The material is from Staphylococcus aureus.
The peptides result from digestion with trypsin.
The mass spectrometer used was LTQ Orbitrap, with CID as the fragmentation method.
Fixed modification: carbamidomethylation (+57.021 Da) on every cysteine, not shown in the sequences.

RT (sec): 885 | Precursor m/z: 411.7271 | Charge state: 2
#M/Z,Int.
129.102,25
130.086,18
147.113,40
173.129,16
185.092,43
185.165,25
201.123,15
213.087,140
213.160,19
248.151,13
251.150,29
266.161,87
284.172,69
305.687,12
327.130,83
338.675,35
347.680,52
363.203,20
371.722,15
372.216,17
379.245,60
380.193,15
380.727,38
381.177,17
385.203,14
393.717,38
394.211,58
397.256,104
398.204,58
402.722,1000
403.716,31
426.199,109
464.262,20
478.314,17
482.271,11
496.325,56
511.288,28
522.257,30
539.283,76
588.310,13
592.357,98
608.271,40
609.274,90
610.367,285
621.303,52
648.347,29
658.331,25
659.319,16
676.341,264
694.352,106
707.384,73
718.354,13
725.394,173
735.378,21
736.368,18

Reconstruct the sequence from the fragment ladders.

The 2+ precursor at m/z 411.7271 corresponds to a neutral mass of 821.440 Da.

y ladder as read from the C-terminus, with water plus a proton (19.018) as the base:
y1 147.113: +128.095 = K
y2 284.172: +137.059 = H
y3 397.256: +113.084 = L/I
y4 496.325: +99.069 = V
y5 610.367: +114.042 = N
y6 725.394: +115.027 = D
Final y -> MH+: 97.05 = P

b-ion series, N-terminus onward, starting at 1.007 (a proton):
b2 213.087: +212.080 = a gap that could be D + P
b3 327.130: +114.043 = N
b4 426.199: +99.069 = V
b5 539.283: +113.084 = L/I
b6 676.341: +137.058 = H
Step from the final b ion to the whole peptide (MH+ - H2O): 128.10 = K

The spectrum matches PDNVIHK, whose calculated mass is 821.440 Da. These steps cannot tell L from I.

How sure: 99%
Peaks accounted for: 402.722 prec-H2O^2; 610.367 y5; 676.341 b6; 725.394 y6; 213.087 b2; 426.199 b4; 397.256 y3; 266.161 y2-H2O; 327.130 b3; 539.283 b5; 707.384 y6-H2O; 284.172 y2; 379.245 y3-H2O; 398.204 a4; 496.325 y4; 185.092 a2; 147.113 y1; 338.675 b6^2; 522.257 b5-NH3; 251.150 internal IH; 648.347 a6; 511.288 a5; 185.165 internal VI-CO; 129.102 y1-H2O; 658.331 b6-H2O; 363.203 y6^2; 464.262 internal NVIH; 213.160 internal VI; 130.086 y1-NH3; 478.314 y4-H2O; 659.319 b6-NH3; 305.687 y5^2